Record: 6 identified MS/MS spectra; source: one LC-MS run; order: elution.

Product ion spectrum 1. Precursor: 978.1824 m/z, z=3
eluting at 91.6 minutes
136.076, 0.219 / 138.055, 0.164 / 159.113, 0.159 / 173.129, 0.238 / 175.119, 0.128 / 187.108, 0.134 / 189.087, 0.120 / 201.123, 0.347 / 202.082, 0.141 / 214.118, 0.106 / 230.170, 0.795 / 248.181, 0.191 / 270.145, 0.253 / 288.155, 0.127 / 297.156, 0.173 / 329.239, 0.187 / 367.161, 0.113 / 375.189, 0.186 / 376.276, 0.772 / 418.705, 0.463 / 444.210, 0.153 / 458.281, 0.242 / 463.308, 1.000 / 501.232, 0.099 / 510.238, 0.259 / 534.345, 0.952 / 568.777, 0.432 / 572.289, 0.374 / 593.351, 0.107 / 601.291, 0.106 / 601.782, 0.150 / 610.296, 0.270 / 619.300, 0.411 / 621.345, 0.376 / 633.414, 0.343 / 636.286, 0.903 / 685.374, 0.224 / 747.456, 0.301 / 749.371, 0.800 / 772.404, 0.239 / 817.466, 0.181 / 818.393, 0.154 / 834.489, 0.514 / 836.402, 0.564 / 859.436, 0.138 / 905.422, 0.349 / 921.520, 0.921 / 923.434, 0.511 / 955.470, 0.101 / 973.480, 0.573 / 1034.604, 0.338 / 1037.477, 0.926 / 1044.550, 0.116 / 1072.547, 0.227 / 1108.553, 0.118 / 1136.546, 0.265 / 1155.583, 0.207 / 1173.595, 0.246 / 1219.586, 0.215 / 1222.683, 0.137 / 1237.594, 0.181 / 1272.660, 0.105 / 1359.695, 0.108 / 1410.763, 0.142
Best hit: [TMT6plex]-M[Oxidation]SGDLSSNVTVSVTSSTISSNVASK[TMT6plex], 0.99
Error: +4.8 ppm; Residues whose order the peaks leave open: M1-D4, V11-V13, T14-S15, S16-T17
Fragment matches:
| m/z | ion |
|---|---|
| 159.113 | internal-VS-CO |
| 173.129 | internal-LS-CO |
| 187.108 | internal-VS |
| 189.087 | internal-TS |
| 201.123 | internal-LS |
| 202.082 | internal-SN |
| 214.118 | internal-NV |
| 230.170 | cleaved tag |
| 270.145 | internal-LSS-H2O |
| 288.155 | internal-LSS |
| 375.189 | internal-SVTS |
| 376.276 | y1 |
| 463.308 | y2 |
| 534.345 | y3 |
| 572.289 | b4-CH4SO |
| 633.414 | y4 |
| 636.286 | b4 |
| 685.374 | b5-CH4SO |
| 747.456 | y5 |
| 749.371 | b5 |
| 772.404 | b6-CH4SO |
| 817.466 | y6-NH3 |
| 818.393 | b6-H2O |
| 834.489 | y6 |
| 836.402 | b6 |
| 859.436 | b7-CH4SO |
| 905.422 | b7-H2O |
| 921.520 | y7 |
| 923.434 | b7 |
| 973.480 | b8-CH4SO |
| 1034.604 | y8 |
| 1037.477 | b8 |
| 1072.547 | b9-CH4SO |
| 1108.553 | a9 |
| 1136.546 | b9 |
| 1173.595 | b10-CH4SO |
| 1219.586 | b10-H2O |
| 1222.683 | y10 |
| 1237.594 | b10 |
| 1272.660 | b11-CH4SO |
| 1359.695 | b12-CH4SO |
| 1410.763 | y12 |

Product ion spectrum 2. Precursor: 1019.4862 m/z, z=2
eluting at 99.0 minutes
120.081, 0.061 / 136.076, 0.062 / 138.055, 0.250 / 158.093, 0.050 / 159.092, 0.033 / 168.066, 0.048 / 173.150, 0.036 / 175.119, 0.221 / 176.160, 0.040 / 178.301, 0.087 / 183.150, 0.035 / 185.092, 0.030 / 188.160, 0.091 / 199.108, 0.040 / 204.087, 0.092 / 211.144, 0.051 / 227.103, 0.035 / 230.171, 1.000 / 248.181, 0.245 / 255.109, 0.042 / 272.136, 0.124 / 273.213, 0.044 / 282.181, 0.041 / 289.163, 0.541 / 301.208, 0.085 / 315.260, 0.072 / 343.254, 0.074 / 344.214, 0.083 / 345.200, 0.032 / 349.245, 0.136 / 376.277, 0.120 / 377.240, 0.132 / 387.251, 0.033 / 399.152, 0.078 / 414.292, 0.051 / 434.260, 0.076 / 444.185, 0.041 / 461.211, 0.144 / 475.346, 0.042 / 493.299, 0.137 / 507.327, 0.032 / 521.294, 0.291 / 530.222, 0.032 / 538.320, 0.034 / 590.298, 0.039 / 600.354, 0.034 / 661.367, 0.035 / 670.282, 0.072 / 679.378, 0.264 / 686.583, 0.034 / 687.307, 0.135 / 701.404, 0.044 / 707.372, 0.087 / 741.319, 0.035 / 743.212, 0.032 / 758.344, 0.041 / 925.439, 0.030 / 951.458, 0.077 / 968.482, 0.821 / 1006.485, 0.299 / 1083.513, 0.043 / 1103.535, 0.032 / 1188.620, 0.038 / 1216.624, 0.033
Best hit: [TMT6plex]-FGSWM[Oxidation]TDPLAPEGDNR, 0.99
Error: +5.6 ppm; Residues whose order the peaks leave open: M5-T6, P8-L9, P11-E12, G13-D14
Fragment matches:
| m/z | ion |
|---|---|
| 120.081 | imm. F |
| 158.093 | y1-NH3 |
| 159.092 | imm. W |
| 175.119 | y1 |
| 183.150 | internal-PL-CO |
| 199.108 | internal-PE-CO |
| 211.144 | internal-PL |
| 227.103 | internal-PE |
| 230.171 | cleaved tag |
| 272.136 | y2-NH3 |
| 282.181 | internal-PLA |
| 289.163 | y2 |
| 349.245 | a1 |
| 377.240 | b1 |
| 399.152 | internal-PEGD |
| 434.260 | b2 |
| 444.185 | y4-NH3 |
| 461.211 | y4 |
| 493.299 | a3 |
| 521.294 | b3 |
| 670.282 | y6-NH3 |
| 679.378 | a4 |
| 687.307 | y6 |
| 707.372 | b4 |
| 741.319 | y7-NH3 |
| 758.344 | y7 |
| 951.458 | y9-NH3 |
| 968.482 | y9 |
| 1006.485 | b7-CH4SO |
| 1083.513 | y10 |
| 1103.535 | b8-CH4SO |
| 1216.624 | b9-CH4SO |

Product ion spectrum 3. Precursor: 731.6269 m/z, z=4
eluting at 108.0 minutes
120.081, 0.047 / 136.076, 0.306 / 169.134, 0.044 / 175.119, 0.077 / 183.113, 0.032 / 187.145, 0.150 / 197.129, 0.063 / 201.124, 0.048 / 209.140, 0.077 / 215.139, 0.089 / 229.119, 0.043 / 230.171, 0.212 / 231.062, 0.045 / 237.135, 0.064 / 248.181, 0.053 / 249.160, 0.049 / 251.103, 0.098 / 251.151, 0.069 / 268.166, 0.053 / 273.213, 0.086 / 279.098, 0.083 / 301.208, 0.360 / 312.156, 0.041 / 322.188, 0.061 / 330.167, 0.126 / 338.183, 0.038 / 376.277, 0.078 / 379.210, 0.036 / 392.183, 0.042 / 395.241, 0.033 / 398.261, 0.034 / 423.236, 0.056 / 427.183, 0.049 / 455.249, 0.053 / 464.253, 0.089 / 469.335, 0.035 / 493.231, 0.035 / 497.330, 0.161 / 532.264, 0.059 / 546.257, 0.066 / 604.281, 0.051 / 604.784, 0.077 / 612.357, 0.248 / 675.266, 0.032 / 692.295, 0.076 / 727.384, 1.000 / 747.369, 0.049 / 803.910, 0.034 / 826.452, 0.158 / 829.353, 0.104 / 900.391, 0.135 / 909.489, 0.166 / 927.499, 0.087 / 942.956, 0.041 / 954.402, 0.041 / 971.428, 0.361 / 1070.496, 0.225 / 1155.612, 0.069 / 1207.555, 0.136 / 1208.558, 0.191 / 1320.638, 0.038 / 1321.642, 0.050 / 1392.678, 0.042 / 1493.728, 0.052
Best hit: [TMT6plex]-APVDDVTLDYLTALHVAAHC[Carbamidomethyl]GHYR, 0.99
Error: +4.6 ppm; Residues whose order the peaks leave open: L8-D9, Y10-A13, G21-H22
Fragment matches:
| m/z | ion |
|---|---|
| 136.076 | imm. Y |
| 169.134 | internal-PV-CO |
| 175.119 | y1 |
| 183.113 | internal-VT-H2O |
| 187.145 | internal-TL-CO |
| 197.129 | internal-PV |
| 201.124 | internal-VT |
| 209.140 | internal-HV-CO |
| 215.139 | internal-TL |
| 229.119 | internal-LD |
| 230.171 | cleaved tag |
| 231.062 | internal-DD |
| 237.135 | internal-HV |
| 251.103 | internal-DY-CO |
| 251.151 | internal-LH |
| 273.213 | a1 |
| 279.098 | internal-DY |
| 301.208 | b1 |
| 312.156 | internal-PVD |
| 322.188 | internal-ALH |
| 330.167 | internal-TLD |
| 338.183 | y2 |
| 379.210 | internal-HVAA |
| 392.183 | internal-LDY |
| 398.261 | b2 |
| 423.236 | internal-TALH |
| 427.183 | internal-PVDD |
| 469.335 | a3 |
| 493.231 | internal-TLDY |
| 497.330 | b3 |
| 532.264 | y4 |
| 604.281 | y10^2 |
| 612.357 | b4 |
| 675.266 | y5-NH3 |
| 692.295 | y5 |
| 727.384 | b5 |
| 826.452 | b6 |
| 829.353 | y6 |
| 900.391 | y7 |
| 909.489 | b7-H2O |
| 927.499 | b7 |
| 954.402 | y8-NH3 |
| 971.428 | y8 |
| 1070.496 | y9 |
| 1155.612 | b9 |
| 1207.555 | y10 |
| 1208.558 | y10 13C |
| 1320.638 | y11 |
| 1321.642 | y11 13C |

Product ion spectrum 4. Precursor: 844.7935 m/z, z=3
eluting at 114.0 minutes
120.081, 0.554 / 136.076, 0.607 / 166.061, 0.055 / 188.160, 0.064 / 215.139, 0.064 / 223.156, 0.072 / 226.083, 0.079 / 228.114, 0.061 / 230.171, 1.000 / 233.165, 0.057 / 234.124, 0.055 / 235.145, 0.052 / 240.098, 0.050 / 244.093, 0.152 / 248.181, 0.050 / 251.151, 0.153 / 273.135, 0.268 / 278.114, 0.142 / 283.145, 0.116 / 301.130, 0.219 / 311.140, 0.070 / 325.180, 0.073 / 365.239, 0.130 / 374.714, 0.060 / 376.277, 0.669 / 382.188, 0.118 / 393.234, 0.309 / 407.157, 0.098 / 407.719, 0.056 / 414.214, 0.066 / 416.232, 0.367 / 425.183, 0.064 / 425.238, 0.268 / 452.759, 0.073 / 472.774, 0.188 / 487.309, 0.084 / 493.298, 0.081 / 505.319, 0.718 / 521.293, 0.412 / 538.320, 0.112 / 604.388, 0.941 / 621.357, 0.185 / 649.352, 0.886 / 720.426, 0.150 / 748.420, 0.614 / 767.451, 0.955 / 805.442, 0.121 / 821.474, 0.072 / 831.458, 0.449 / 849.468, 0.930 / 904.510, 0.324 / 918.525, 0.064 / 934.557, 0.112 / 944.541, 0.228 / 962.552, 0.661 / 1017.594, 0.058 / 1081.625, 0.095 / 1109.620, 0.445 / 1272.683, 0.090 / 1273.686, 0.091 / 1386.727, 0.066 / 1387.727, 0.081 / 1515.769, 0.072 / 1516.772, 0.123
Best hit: [TMT6plex]-YQQVTLFYNELHYVEK[TMT6plex], 0.99
Error: +4.8 ppm; Residues whose order the peaks leave open: none
Fragment matches:
| m/z | ion |
|---|---|
| 120.081 | imm. F |
| 136.076 | imm. Y |
| 215.139 | internal-TL |
| 223.156 | internal-LH-CO |
| 226.083 | internal-NE-H2O |
| 230.171 | cleaved tag |
| 244.093 | internal-NE |
| 251.151 | internal-LH |
| 273.135 | internal-HY-CO |
| 278.114 | internal-YN |
| 283.145 | internal-FY-CO |
| 301.130 | internal-HY |
| 311.140 | internal-FY |
| 365.239 | a1 |
| 376.277 | y1 |
| 393.234 | b1 |
| 407.157 | internal-YNE |
| 414.214 | internal-LHY |
| 425.183 | internal-FYN |
| 452.759 | y5^2 |
| 487.309 | y2-H2O |
| 493.298 | a2 |
| 505.319 | y2 |
| 521.293 | b2 |
| 604.388 | y3 |
| 621.357 | a3 |
| 649.352 | b3 |
| 720.426 | a4 |
| 748.420 | b4 |
| 767.451 | y4 |
| 821.474 | a5 |
| 831.458 | b5-H2O |
| 849.468 | b5 |
| 904.510 | y5 |
| 934.557 | a6 |
| 944.541 | b6-H2O |
| 962.552 | b6 |
| 1017.594 | y6 |
| 1081.625 | a7 |
| 1109.620 | b7 |
| 1272.683 | b8 |
| 1273.686 | b8 13C |
| 1386.727 | b9 |
| 1387.727 | b9 13C |
| 1515.769 | b10 |
| 1516.772 | b10 13C |

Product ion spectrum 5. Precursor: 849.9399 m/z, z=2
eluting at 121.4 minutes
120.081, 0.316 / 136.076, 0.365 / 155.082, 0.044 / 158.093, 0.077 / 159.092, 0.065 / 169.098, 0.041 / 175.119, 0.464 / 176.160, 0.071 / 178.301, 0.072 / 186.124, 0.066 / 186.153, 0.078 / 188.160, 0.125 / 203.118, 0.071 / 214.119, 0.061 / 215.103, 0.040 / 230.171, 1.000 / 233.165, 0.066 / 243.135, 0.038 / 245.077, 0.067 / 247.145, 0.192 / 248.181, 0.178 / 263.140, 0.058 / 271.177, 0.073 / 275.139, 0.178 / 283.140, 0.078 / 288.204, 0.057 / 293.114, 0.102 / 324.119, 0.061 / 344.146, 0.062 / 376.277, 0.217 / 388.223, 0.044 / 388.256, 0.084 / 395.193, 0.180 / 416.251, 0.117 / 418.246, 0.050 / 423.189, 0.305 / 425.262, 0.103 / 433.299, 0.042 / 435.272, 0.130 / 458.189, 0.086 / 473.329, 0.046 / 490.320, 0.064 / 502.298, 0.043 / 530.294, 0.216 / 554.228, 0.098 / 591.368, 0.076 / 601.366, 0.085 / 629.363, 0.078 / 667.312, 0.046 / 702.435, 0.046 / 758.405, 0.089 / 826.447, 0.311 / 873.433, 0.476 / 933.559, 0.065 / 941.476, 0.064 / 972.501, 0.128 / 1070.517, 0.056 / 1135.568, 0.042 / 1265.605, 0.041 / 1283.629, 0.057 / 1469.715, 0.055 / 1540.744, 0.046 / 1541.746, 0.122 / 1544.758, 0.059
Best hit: [TMT6plex]-WNVEDVYEFIR, 0.99
Error: +2.1 ppm; Residues whose order the peaks leave open: none
Fragment matches:
| m/z | ion |
|---|---|
| 120.081 | imm. F |
| 136.076 | imm. Y |
| 158.093 | y1-NH3 |
| 159.092 | imm. W |
| 175.119 | y1 |
| 186.124 | internal-NV-CO |
| 214.119 | internal-NV |
| 215.103 | internal-DV |
| 230.171 | cleaved tag |
| 245.077 | internal-ED |
| 263.140 | internal-VY |
| 271.177 | y2-NH3 |
| 288.204 | y2 |
| 293.114 | internal-YE |
| 344.146 | internal-VED |
| 388.256 | a1 |
| 416.251 | b1 |
| 418.246 | y3-NH3 |
| 435.272 | y3 |
| 458.189 | internal-NVED |
| 502.298 | a2 |
| 530.294 | b2 |
| 601.366 | a3 |
| 629.363 | b3 |
| 758.405 | b4 |
| 826.447 | y6 |
| 873.433 | b5 |
| 941.476 | y7 |
| 972.501 | b6 |
| 1070.517 | y8 |
| 1135.568 | b7 |
| 1283.629 | y10 |

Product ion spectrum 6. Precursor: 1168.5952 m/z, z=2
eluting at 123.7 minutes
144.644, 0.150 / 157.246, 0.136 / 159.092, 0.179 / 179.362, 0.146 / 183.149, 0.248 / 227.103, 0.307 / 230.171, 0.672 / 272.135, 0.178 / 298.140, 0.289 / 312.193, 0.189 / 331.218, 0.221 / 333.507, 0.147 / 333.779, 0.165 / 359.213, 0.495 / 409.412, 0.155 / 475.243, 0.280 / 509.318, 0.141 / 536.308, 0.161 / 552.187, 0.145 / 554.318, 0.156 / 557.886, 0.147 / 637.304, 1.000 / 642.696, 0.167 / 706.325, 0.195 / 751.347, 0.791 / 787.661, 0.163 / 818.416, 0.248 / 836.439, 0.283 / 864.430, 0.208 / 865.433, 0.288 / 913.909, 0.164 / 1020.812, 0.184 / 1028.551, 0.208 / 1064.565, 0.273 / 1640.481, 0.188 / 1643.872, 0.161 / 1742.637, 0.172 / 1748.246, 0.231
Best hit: [TMT6plex]-EYDNLPEAFPITLEWGGR, 0.90
Error: +3.0 ppm; Residues whose order the peaks leave open: Y2-D3, P6-F9, P10-I11, T12-E14, W15-R18
Fragment matches:
| m/z | ion |
|---|---|
| 159.092 | imm. W |
| 230.171 | cleaved tag |
| 272.135 | y3-NH3 |
| 298.140 | internal-PEA |
| 312.193 | internal-PIT |
| 331.218 | a1 |
| 359.213 | b1 |
| 475.243 | y4 |
| 554.318 | internal-PITLE |
| 637.304 | b3 |
| 751.347 | b4 |
| 818.416 | y7 |
| 836.439 | a5 |
| 864.430 | b5 |
| 1028.551 | y9 |

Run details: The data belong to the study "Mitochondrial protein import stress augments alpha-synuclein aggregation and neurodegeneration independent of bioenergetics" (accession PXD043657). The sample comes from Mus musculus. Sample conditions: material: spinal cord, Triton X-100 insoluble fraction; extract: 0.5% Triton X-100 insoluble fraction. Protease: trypsin. Instrument: Orbitrap Fusion Lumos.